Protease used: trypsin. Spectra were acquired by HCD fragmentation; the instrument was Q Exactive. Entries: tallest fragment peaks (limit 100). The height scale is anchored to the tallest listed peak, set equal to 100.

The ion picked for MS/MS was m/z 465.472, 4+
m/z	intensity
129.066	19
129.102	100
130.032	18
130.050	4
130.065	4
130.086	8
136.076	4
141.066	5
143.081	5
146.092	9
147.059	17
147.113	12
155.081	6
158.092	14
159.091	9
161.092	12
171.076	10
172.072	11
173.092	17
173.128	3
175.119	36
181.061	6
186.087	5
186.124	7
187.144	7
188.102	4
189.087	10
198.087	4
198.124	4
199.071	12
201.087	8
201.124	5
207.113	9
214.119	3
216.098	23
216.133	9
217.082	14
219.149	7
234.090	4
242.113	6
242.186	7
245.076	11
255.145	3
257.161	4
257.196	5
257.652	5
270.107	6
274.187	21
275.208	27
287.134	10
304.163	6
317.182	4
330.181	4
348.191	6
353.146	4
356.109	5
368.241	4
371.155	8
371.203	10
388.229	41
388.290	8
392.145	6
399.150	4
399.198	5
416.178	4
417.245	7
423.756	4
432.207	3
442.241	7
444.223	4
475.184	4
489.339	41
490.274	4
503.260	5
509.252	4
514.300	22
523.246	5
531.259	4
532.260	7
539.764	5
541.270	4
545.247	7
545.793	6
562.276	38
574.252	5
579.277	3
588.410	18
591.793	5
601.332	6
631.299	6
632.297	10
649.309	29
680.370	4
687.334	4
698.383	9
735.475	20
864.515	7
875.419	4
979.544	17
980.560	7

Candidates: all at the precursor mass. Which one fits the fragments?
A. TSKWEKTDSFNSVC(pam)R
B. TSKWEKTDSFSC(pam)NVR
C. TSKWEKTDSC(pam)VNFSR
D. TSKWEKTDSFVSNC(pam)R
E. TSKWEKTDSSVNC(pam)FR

B; TSKWEKTDSFSC(pam)NVR. Matched b and y ion counts: 8 for A, 10 for B, 7 for C, 8 for D and 7 for E.

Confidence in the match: fairly confident
What each peak is:
158.092  y1-NH3
161.092  a2
171.076  b2-H2O
175.119  y1
189.087  b2
257.161  y2-NH3
274.187  y2
317.182  b3
371.203  y3-NH3
388.229  y3
432.207  internal KTDS
444.223  internal KWE
503.260  b4
523.246  b9-H2O(2+)
531.259  internal SKWE
532.260  b9(2+)
545.247  y4-NH3
562.276  y4
631.299  y5-H2O
632.297  b5
649.309  y5